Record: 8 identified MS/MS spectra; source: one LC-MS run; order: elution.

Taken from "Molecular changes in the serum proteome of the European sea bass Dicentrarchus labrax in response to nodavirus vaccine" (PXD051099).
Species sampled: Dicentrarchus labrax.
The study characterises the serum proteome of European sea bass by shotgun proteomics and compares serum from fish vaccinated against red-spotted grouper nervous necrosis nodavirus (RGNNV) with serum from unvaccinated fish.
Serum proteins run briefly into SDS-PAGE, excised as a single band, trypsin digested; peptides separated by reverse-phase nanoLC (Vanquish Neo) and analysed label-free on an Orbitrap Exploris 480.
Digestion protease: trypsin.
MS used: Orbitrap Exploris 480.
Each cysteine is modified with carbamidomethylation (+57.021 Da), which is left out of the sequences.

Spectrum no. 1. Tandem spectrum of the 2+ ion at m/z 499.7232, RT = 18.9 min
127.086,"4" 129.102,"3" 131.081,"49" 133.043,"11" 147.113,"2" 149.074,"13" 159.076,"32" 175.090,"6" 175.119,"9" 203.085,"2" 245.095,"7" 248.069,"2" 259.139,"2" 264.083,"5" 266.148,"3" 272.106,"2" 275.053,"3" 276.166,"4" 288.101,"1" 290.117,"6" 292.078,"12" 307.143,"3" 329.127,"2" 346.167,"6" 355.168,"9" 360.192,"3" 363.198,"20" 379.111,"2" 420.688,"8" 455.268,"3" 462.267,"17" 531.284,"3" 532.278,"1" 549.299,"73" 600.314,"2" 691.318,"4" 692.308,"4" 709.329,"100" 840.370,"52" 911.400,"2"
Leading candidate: SAMCSVSTR
Estimated probability: 99%
Next best: nothing close
Share of listed intensity explained: 89% | Bonds covered: 8 of 8 | Protein match: Protein LEG1 homolog (LOC127368597, A0A8C4DM26) | Protein's organism: Dicentrarchus labrax | Precursor neutral mass: 997.432 Da | Residues the ladder does not order: none
Labelled peaks:
127.086,"4"(unknown) 129.102,"3"(unknown) 131.081,"49"(a2) 133.043,"11"(imm C(cam)) 147.113,"2"(unknown) 149.074,"13"(unknown) 159.076,"32"(b2) 175.090,"6"(int(AM-CO)) 175.119,"9"(y1) 203.085,"2"(int(AM)) 245.095,"7"(unknown) 248.069,"2"(int(CS)) 259.139,"2"(y2-NH3) 264.083,"5"(int(MC-CO)) 266.148,"3"(y5-H2O²⁺) 272.106,"2"(b3-H2O) 275.053,"3"(unknown) 276.166,"4"(y2) 288.101,"1"(unknown) 290.117,"6"(b3) 292.078,"12"(int(MC)) 307.143,"3"(unknown) 329.127,"2"(unknown) 346.167,"6"(unknown) 355.168,"9"(y6²⁺) 360.192,"3"(unknown) 363.198,"20"(y3) 379.111,"2"(int(MCS)) 420.688,"8"(y7²⁺) 455.268,"3"(unknown) 462.267,"17"(y4) 531.284,"3"(y5-H2O) 532.278,"1"(unknown) 549.299,"73"(y5) 600.314,"2"(unknown) 691.318,"4"(y6-H2O) 692.308,"4"(y6-NH3) 709.329,"100"(y6) 840.370,"52"(y7) 911.400,"2"(y8)

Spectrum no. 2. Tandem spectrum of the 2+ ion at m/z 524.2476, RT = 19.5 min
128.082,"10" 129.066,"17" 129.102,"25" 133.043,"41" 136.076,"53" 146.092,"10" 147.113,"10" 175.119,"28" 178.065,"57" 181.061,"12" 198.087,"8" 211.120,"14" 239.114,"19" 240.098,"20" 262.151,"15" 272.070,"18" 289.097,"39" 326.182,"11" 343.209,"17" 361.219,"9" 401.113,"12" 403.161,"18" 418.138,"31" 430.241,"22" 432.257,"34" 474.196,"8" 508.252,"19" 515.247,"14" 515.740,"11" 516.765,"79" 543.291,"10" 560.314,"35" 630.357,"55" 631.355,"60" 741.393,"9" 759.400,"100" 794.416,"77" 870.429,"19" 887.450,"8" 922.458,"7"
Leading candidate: CQELSSPAR
Estimated probability: 99%
Next best: nothing close
Share of listed intensity explained: 41% | Bonds covered: 6 of 8 | Protein match: Selectin E (sele, A0A8P4KNF1) | Protein's organism: Dicentrarchus labrax | Precursor neutral mass: 1046.481 Da | Residues the ladder does not order: L4-S5, P7-A8
Labelled peaks:
128.082,"10"(unknown) 129.066,"17"(unknown) 129.102,"25"(unknown) 133.043,"41"(a1) 136.076,"53"(unknown) 146.092,"10"(unknown) 147.113,"10"(unknown) 175.119,"28"(y1) 178.065,"57"(unknown) 181.061,"12"(unknown) 198.087,"8"(unknown) 211.120,"14"(unknown) 239.114,"19"(unknown) 240.098,"20"(unknown) 262.151,"15"(unknown) 272.070,"18"(b2-NH3) 289.097,"39"(b2) 326.182,"11"(y3-NH3) 343.209,"17"(y3) 361.219,"9"(unknown) 401.113,"12"(b3-NH3) 403.161,"18"(unknown) 418.138,"31"(b3) 430.241,"22"(y4) 432.257,"34"(unknown) 474.196,"8"(unknown) 508.252,"19"(unknown) 515.247,"14"(precursor-H2O²⁺) 515.740,"11"(precursor-NH3²⁺) 516.765,"79"(unknown) 543.291,"10"(unknown) 560.314,"35"(unknown) 630.357,"55"(y6) 631.355,"60"(unknown) 741.393,"9"(y7-H2O) 759.400,"100"(y7) 794.416,"77"(unknown) 870.429,"19"(y8-NH3) 887.450,"8"(y8) 922.458,"7"(unknown)

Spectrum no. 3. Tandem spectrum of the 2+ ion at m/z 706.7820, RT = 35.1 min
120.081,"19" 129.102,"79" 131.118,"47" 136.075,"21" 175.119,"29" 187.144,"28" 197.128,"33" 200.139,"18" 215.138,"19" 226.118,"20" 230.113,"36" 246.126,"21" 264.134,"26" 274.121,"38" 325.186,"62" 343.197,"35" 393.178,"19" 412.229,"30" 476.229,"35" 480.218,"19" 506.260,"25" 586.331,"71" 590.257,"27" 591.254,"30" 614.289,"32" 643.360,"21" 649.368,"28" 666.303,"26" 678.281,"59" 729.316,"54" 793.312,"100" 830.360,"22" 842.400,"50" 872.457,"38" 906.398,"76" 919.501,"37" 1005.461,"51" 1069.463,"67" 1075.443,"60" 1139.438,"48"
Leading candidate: LCGDDGEWSAM(ox)R
Estimated probability: 90%
Next best: nothing close
Share of listed intensity explained: 16% | Bonds covered: 4 of 11 | Protein match: C3/C5 convertase (si:ch1073-280e3.1, A0A8C4IF69) | Protein's organism: Dicentrarchus labrax | Precursor neutral mass: 1411.549 Da | Residues the ladder does not order: L1-C2, G3-E7, S9-M11
Labelled peaks:
120.081,"19"(unknown) 129.102,"79"(unknown) 131.118,"47"(unknown) 136.075,"21"(unknown) 175.119,"29"(y1) 187.144,"28"(unknown) 197.128,"33"(unknown) 200.139,"18"(unknown) 215.138,"19"(unknown) 226.118,"20"(unknown) 230.113,"36"(unknown) 246.126,"21"(a2) 264.134,"26"(unknown) 274.121,"38"(b2) 325.186,"62"(unknown) 343.197,"35"(unknown) 393.178,"19"(unknown) 412.229,"30"(unknown) 476.229,"35"(unknown) 480.218,"19"(y4) 506.260,"25"(unknown) 586.331,"71"(unknown) 590.257,"27"(unknown) 591.254,"30"(unknown) 614.289,"32"(unknown) 643.360,"21"(unknown) 649.368,"28"(unknown) 666.303,"26"(y5) 678.281,"59"(unknown) 729.316,"54"(unknown) 793.312,"100"(unknown) 830.360,"22"(unknown) 842.400,"50"(unknown) 872.457,"38"(unknown) 906.398,"76"(unknown) 919.501,"37"(unknown) 1005.461,"51"(unknown) 1069.463,"67"(unknown) 1075.443,"60"(y10-CH4SO) 1139.438,"48"(y10)

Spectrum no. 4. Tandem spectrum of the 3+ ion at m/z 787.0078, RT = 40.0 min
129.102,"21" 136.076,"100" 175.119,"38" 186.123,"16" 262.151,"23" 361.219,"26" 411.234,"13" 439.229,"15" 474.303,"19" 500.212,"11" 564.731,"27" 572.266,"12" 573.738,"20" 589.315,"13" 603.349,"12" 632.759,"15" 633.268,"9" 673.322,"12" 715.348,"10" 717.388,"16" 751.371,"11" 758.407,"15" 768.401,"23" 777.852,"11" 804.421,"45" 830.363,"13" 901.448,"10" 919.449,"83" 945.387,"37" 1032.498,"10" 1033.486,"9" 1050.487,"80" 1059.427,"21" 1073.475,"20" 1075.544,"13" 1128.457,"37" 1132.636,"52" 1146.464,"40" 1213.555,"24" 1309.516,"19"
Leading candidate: NVRSEEDDNSYMDSNEIVSR
Estimated probability: 99%
Next best: nothing close
Share of listed intensity explained: 69% | Bonds covered: 13 of 19 | Protein match: Complement component c3-2 (C3, F8R8R1) | Protein's organism: Dicentrarchus labrax | Precursor neutral mass: 2358.002 Da | Residues the ladder does not order: N1-D7
Labelled peaks:
129.102,"21"(unknown) 136.076,"100"(imm Y) 175.119,"38"(y1) 186.123,"16"(a2) 262.151,"23"(y2) 361.219,"26"(y3) 411.234,"13"(unknown) 439.229,"15"(unknown) 474.303,"19"(y4) 500.212,"11"(unknown) 564.731,"27"(b10-H2O²⁺) 572.266,"12"(unknown) 573.738,"20"(b10²⁺) 589.315,"13"(unknown) 603.349,"12"(y5) 632.759,"15"(unknown) 633.268,"9"(unknown) 673.322,"12"(unknown) 715.348,"10"(unknown) 717.388,"16"(y6) 751.371,"11"(unknown) 758.407,"15"(unknown) 768.401,"23"(unknown) 777.852,"11"(unknown) 804.421,"45"(y7) 830.363,"13"(b7) 901.448,"10"(unknown) 919.449,"83"(y8) 945.387,"37"(b8) 1032.498,"10"(unknown) 1033.486,"9"(unknown) 1050.487,"80"(y9) 1059.427,"21"(b9) 1073.475,"20"(unknown) 1075.544,"13"(unknown) 1128.457,"37"(b10-H2O) 1132.636,"52"(unknown) 1146.464,"40"(b10) 1213.555,"24"(y10) 1309.516,"19"(b11)

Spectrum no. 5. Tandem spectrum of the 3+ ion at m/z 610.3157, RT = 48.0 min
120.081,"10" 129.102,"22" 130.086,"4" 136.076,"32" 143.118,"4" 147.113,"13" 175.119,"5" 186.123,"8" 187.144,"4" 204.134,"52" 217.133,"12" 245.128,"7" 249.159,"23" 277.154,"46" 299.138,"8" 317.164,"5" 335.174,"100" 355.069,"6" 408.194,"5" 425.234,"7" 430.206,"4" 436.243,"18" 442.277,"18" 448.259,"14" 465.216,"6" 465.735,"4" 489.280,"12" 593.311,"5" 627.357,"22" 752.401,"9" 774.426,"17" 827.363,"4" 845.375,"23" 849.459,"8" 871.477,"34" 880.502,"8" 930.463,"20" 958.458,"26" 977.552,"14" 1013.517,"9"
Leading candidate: EGERQTSGLPFGQPIGR
Estimated probability: 90%
Next best: nothing close
Share of listed intensity explained: 38% | Bonds covered: 6 of 16 | Protein match: Inter-alpha-trypsin inhibitor heavy chain 3b, tandem duplicate 1 (LOC127372346, A0A8P4KPX1) | Protein's organism: Dicentrarchus labrax | Precursor neutral mass: 1827.925 Da | Residues the ladder does not order: E1-G8, G12-Q13, P14-G16
Labelled peaks:
120.081,"10"(imm F) 129.102,"22"(unknown) 130.086,"4"(unknown) 136.076,"32"(unknown) 143.118,"4"(unknown) 147.113,"13"(unknown) 175.119,"5"(y1) 186.123,"8"(unknown) 187.144,"4"(unknown) 204.134,"52"(unknown) 217.133,"12"(unknown) 245.128,"7"(unknown) 249.159,"23"(unknown) 277.154,"46"(y5-NH3²⁺) 299.138,"8"(unknown) 317.164,"5"(unknown) 335.174,"100"(unknown) 355.069,"6"(unknown) 408.194,"5"(unknown) 425.234,"7"(unknown) 430.206,"4"(int(PFGQ)) 436.243,"18"(y8²⁺) 442.277,"18"(y4) 448.259,"14"(unknown) 465.216,"6"(unknown) 465.735,"4"(unknown) 489.280,"12"(unknown) 593.311,"5"(unknown) 627.357,"22"(y6) 752.401,"9"(unknown) 774.426,"17"(y7) 827.363,"4"(b8-H2O) 845.375,"23"(b8) 849.459,"8"(unknown) 871.477,"34"(y8) 880.502,"8"(unknown) 930.463,"20"(a9) 958.458,"26"(b9) 977.552,"14"(unknown) 1013.517,"9"(unknown)

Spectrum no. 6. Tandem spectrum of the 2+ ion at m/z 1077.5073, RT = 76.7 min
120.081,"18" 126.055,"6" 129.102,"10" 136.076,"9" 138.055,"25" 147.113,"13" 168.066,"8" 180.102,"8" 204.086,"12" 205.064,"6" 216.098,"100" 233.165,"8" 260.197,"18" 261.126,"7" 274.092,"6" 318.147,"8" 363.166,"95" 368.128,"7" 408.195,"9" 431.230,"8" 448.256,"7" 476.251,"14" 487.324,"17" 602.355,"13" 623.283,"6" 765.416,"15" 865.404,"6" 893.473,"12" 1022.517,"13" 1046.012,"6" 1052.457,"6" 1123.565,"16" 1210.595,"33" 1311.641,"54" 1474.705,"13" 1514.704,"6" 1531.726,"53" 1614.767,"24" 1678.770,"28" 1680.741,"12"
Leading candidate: TNFIM(ox)GYTSTEQYDNILK
Estimated probability: 99%
Next best: nothing close
Share of listed intensity explained: 85% | Bonds covered: 15 of 17 | Protein match: Apolipoprotein M (LOC127358085, A0A8P4G5L4) | Protein's organism: Dicentrarchus labrax | Precursor neutral mass: 2153.000 Da | Residues the ladder does not order: T1-N2, N15-I16
Labelled peaks:
120.081,"18"(imm F) 126.055,"6"(unknown) 129.102,"10"(y1-H2O) 136.076,"9"(imm Y) 138.055,"25"(unknown) 147.113,"13"(y1) 168.066,"8"(unknown) 180.102,"8"(unknown) 204.086,"12"(unknown) 205.064,"6"(int(M(ox)G)) 216.098,"100"(b2) 233.165,"8"(unknown) 260.197,"18"(y2) 261.126,"7"(int(IM(ox))) 274.092,"6"(unknown) 318.147,"8"(int(IM(ox)G)) 363.166,"95"(b3) 368.128,"7"(int(M(ox)GY)) 408.195,"9"(int(FIM(ox))) 431.230,"8"(unknown) 448.256,"7"(a4) 476.251,"14"(b4) 487.324,"17"(y4) 602.355,"13"(y5) 623.283,"6"(b5) 765.416,"15"(y6) 865.404,"6"(unknown) 893.473,"12"(y7) 1022.517,"13"(y8) 1046.012,"6"(unknown) 1052.457,"6"(unknown) 1123.565,"16"(y9) 1210.595,"33"(y10) 1311.641,"54"(y11) 1474.705,"13"(y12) 1514.704,"6"(y13-NH3) 1531.726,"53"(y13) 1614.767,"24"(y14-CH4SO) 1678.770,"28"(y14) 1680.741,"12"(unknown)

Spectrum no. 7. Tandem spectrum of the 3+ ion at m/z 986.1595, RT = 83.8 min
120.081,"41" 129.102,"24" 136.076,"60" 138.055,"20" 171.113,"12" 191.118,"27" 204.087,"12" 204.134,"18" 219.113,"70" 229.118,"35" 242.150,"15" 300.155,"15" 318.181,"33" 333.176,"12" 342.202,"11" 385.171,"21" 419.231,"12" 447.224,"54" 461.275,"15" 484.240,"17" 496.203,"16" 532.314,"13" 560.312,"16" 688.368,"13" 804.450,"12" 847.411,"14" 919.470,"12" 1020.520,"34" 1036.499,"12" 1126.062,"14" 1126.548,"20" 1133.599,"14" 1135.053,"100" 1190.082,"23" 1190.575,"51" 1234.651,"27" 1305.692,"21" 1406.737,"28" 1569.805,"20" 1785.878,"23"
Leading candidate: FAVEIQPTGEVSEYTATITDETLKEGK
Estimated probability: 99%
Next best: nothing close
Share of listed intensity explained: 93% | Bonds covered: 17 of 26 | Protein match: Apolipoprotein Ba (apoba, A0A8C4DSJ0) | Protein's organism: Dicentrarchus labrax | Precursor neutral mass: 2955.457 Da | Residues the ladder does not order: F1-A2, P7-V11, S12-E13, E21-L23, G26-K27
Labelled peaks:
120.081,"41"(imm F) 129.102,"24"(y1-H2O) 136.076,"60"(imm Y) 138.055,"20"(unknown) 171.113,"12"(int(AV)) 191.118,"27"(a2) 204.087,"12"(unknown) 204.134,"18"(y2) 219.113,"70"(b2) 229.118,"35"(int(VE)) 242.150,"15"(int(IQ)) 300.155,"15"(int(AVE)) 318.181,"33"(b3) 333.176,"12"(y3) 342.202,"11"(int(VEI)) 385.171,"21"(int(PTGE)) 419.231,"12"(a4) 447.224,"54"(b4) 461.275,"15"(y4) 484.240,"17"(int(PTGEV)) 496.203,"16"(unknown) 532.314,"13"(a5) 560.312,"16"(b5) 688.368,"13"(b6) 804.450,"12"(y7) 847.411,"14"(unknown) 919.470,"12"(y8) 1020.520,"34"(y9) 1036.499,"12"(unknown) 1126.062,"14"(y21-H2O²⁺) 1126.548,"20"(y21-NH3²⁺) 1133.599,"14"(y10) 1135.053,"100"(y21²⁺) 1190.082,"23"(y22-H2O²⁺) 1190.575,"51"(y22-NH3²⁺) 1234.651,"27"(y11) 1305.692,"21"(y12) 1406.737,"28"(y13) 1569.805,"20"(y14) 1785.878,"23"(y16)

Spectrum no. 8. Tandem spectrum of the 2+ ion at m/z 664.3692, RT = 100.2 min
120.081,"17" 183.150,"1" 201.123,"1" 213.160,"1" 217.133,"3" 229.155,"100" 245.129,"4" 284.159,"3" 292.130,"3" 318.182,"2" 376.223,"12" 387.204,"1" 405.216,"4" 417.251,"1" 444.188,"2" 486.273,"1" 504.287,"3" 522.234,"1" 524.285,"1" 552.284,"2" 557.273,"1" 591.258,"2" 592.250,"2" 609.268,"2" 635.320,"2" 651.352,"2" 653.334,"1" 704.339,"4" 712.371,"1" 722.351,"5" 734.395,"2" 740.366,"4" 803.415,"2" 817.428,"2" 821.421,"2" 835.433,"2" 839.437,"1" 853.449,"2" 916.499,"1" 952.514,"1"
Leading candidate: LSTFSGFLVFPL
Estimated probability: 90%
Next best: nothing close
Share of listed intensity explained: 80% | Bonds covered: 5 of 11 | Precursor neutral mass: 1326.724 Da | Residues the ladder does not order: L1-S2, T3-F7, P11-L12
Labelled peaks:
120.081,"17"(imm F) 183.150,"1"(unknown) 201.123,"1"(b2) 213.160,"1"(int(LV)) 217.133,"3"(int(FP-CO)) 229.155,"100"(y2) 245.129,"4"(int(FP)) 284.159,"3"(b3-H2O) 292.130,"3"(int(FSG)) 318.182,"2"(int(GFL)) 376.223,"12"(y3) 387.204,"1"(unknown) 405.216,"4"(int(SGFL)) 417.251,"1"(int(GFLV)) 444.188,"2"(unknown) 486.273,"1"(unknown) 504.287,"3"(unknown) 522.234,"1"(unknown) 524.285,"1"(unknown) 552.284,"2"(unknown) 557.273,"1"(unknown) 591.258,"2"(unknown) 592.250,"2"(unknown) 609.268,"2"(unknown) 635.320,"2"(unknown) 651.352,"2"(unknown) 653.334,"1"(unknown) 704.339,"4"(unknown) 712.371,"1"(a7) 722.351,"5"(b7-H2O) 734.395,"2"(unknown) 740.366,"4"(b7) 803.415,"2"(unknown) 817.428,"2"(unknown) 821.421,"2"(unknown) 835.433,"2"(b8-H2O) 839.437,"1"(unknown) 853.449,"2"(b8) 916.499,"1"(unknown) 952.514,"1"(b9)